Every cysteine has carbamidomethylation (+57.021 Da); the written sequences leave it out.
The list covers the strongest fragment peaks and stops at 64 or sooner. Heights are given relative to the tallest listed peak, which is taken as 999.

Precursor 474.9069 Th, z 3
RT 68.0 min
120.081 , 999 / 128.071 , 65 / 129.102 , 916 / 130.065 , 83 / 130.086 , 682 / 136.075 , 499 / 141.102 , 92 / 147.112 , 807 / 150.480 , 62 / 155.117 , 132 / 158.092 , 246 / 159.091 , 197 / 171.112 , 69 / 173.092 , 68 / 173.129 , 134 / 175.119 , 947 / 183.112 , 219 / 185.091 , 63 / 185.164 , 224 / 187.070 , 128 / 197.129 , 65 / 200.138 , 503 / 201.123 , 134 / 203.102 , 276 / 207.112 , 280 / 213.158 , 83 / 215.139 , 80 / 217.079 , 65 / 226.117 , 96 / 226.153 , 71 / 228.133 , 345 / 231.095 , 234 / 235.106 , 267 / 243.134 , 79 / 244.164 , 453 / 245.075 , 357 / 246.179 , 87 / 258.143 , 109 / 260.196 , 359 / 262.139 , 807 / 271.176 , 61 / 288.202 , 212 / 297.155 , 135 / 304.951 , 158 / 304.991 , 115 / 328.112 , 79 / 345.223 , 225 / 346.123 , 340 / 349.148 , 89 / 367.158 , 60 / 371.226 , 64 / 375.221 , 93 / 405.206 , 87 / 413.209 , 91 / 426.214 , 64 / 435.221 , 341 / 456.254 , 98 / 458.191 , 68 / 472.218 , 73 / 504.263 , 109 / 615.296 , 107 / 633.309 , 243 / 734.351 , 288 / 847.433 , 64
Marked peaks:
y1	147.112
y2	260.196
y4	504.263
y5	633.309
y6	734.351
y7	847.433
b2	228.133
y1-H2O	129.102
y1-NH3	130.086
y3-H2O	371.226
y5-H2O	615.296
b3-H2O	297.155
a2	200.138
TED-H2O internal	328.112
TED internal	346.123
SFN internal	349.148
immonium F	120.081
Suggested sequence: NLSFNITEDELK (99%)
Modifications: none
Explained intensity: 42%
Cleavages seen: 7 of 11
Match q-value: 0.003
Protein match: Nucleolin (Ncl, P09405)
Position in protein: 401-412
Taxon: Mus musculus
Order not shown by the fragments: N1-L2, S3-N5, D9-E10

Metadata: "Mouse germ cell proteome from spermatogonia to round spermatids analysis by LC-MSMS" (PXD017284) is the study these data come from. Species of origin: Mus musculus. Recorded for this sample: material: male germ cells; fraction: fraction 1. Cleavage enzyme: trypsin. These are HCD spectra acquired on Q Exactive HF.